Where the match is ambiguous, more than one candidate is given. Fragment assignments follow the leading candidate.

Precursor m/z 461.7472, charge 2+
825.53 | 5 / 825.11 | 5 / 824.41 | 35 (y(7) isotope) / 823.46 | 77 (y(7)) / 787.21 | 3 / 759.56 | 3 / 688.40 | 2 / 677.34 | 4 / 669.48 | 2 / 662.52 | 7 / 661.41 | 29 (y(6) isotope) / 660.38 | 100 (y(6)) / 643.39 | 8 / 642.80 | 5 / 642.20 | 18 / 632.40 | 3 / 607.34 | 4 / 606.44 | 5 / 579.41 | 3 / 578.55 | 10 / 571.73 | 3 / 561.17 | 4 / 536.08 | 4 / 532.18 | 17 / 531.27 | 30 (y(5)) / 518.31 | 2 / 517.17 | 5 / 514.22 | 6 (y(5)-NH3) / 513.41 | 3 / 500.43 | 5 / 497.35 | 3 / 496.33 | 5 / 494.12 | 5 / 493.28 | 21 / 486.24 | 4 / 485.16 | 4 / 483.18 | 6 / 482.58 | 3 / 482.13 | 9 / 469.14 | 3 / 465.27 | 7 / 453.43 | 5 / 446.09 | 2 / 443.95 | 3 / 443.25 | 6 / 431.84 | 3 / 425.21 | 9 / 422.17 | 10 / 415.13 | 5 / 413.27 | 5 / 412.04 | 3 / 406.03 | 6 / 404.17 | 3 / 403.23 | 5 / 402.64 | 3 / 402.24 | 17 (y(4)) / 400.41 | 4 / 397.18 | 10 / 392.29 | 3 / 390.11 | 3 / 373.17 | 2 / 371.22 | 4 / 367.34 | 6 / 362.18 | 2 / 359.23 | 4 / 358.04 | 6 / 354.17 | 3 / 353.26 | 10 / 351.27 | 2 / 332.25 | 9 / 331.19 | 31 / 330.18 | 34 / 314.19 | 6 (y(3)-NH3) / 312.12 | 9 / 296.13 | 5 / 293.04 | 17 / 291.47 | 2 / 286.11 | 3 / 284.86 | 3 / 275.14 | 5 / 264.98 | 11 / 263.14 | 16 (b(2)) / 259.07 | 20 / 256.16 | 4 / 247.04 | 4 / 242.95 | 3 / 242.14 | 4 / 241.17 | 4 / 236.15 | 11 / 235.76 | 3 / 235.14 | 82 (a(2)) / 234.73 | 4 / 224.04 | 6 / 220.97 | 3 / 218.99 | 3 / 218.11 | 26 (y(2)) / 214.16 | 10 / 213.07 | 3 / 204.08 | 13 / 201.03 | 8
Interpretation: VYEEALAK
Assignment confidence: high
PTMs: none
Elemental formula: C42H67N9O14
Calculated monoisotopic mass: 921.4807 Da
Precursor mass error: -1.0 ppm
Share of listed intensity explained: 43%
Observed mass: 921.480 Da

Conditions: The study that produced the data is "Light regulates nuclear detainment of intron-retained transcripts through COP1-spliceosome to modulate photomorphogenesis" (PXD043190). The material is from Arabidopsis thaliana. The sample: genotype: DCS6 overexpression (YFP tag); treatment: immunoprecipitation bait DCS6 (YFP tag). Proteins were subjected to digestion with trypsin. MS instrument: Orbitrap Fusion | fragmentation: HCD. Low-resolution MS/MS; allow 0.5 m/z on fragment masses.